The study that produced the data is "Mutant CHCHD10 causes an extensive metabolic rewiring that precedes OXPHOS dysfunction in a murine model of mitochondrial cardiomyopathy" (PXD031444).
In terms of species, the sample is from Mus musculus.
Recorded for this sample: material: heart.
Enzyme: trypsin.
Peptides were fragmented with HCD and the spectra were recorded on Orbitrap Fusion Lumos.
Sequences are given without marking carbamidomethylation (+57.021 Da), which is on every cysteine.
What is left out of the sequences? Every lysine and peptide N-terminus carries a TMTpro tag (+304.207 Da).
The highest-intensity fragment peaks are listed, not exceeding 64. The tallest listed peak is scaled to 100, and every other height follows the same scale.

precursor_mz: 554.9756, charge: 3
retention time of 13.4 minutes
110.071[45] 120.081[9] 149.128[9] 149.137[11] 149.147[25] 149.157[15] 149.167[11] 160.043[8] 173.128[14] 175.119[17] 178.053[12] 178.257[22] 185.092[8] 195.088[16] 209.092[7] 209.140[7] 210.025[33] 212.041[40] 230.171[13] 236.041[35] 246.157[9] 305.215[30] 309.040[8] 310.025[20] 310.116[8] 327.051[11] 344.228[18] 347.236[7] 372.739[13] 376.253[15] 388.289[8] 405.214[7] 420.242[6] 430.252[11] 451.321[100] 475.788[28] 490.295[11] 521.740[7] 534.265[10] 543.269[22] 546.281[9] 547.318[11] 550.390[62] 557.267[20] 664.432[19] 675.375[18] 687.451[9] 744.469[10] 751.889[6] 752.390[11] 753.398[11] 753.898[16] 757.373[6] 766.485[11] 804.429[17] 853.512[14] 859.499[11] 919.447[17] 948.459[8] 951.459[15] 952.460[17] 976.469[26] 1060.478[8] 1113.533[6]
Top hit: ANGQEN(+0.98)GHVK
How sure: 99%
Mods: deamidation on N6
Calculated monoisotopic mass: 1661.8982 Da
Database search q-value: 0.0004
Organism: Mus musculus
Order taken from the database: none
Peaks accounted for: 110.071 imm(H); 305.215 tag ion; 310.116 int. N(+0.98)GH; 344.228 y3^2; 372.739 y4^2; 376.253 b1; 430.252 y5^2; 451.321 y1; 490.295 b2; 547.318 b3; 550.390 y2; 557.267 b8^2; 675.375 b4; 687.451 y3; 744.469 y4; 859.499 y5; 919.447 b6; 976.469 b7; 1113.533 b8